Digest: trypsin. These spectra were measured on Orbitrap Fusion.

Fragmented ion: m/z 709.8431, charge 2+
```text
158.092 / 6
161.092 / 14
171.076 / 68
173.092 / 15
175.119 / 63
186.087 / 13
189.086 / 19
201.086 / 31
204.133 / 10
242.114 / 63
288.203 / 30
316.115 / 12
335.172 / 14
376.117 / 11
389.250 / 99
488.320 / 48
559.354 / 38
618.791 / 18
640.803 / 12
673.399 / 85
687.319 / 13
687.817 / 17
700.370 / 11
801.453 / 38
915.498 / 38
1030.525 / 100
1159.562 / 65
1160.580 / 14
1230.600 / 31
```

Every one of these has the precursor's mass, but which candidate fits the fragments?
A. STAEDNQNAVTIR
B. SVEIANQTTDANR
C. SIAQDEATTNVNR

Candidate A. Matched fragment ions of the b and y series: 12 for A, 1 for B and 1 for C.

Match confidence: almost certain
Identified fragments: y1 +R (175.119), y2 +I (288.203), y3 +T (389.250), y4 +V (488.320), y5 +A (559.354), y6 +N (673.399), y7 +Q (801.453), y8 +N (915.498), y9 +D (1030.525), y10 +E (1159.562), y11 +A (1230.600), b2 +ST (189.086), y1-NH3 (158.092), b2-H2O (171.076), b3-H2O (242.114), a2 (161.092), int TA (173.092), int NA (186.087), int AE (201.086), int AED (316.115)